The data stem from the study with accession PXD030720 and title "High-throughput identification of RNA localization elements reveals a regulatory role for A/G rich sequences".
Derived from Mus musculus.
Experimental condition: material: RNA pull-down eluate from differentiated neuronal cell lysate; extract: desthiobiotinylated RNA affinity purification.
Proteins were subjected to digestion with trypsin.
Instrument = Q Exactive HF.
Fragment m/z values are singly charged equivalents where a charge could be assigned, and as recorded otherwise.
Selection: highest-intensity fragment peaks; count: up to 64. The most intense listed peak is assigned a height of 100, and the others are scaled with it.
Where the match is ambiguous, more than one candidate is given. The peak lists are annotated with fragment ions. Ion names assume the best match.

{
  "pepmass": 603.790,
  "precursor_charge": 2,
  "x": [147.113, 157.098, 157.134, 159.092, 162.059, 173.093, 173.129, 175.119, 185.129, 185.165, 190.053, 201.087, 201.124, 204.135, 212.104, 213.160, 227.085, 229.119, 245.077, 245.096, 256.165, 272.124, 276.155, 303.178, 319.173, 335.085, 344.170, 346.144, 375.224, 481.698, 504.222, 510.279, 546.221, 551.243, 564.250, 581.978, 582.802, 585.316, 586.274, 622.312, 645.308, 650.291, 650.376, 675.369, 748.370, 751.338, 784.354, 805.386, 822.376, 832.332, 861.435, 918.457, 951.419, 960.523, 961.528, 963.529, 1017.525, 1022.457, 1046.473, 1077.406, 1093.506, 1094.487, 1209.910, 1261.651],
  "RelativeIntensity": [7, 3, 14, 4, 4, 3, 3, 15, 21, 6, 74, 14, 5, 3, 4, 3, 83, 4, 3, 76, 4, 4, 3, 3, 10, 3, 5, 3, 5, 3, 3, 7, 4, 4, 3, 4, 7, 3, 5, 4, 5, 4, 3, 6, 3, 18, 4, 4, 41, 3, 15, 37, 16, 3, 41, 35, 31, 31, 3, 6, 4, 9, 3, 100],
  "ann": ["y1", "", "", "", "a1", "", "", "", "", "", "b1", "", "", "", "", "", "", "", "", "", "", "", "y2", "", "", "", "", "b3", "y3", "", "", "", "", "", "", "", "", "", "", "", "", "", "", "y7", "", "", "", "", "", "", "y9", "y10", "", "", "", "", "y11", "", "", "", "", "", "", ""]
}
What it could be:
  (+42.01)-M(+15.99)VGGEASAAVEK - confident
Intensity explained: 21%
Bond coverage: 7 of 11
From protein: CDKN2AIP N-terminal-like protein (Cdkn2aipnl, Q9D211)
Species: Mus musculus
Neutral mass: 1205.565 Da
Residues whose order the peaks leave open: G4-E5, A6-A9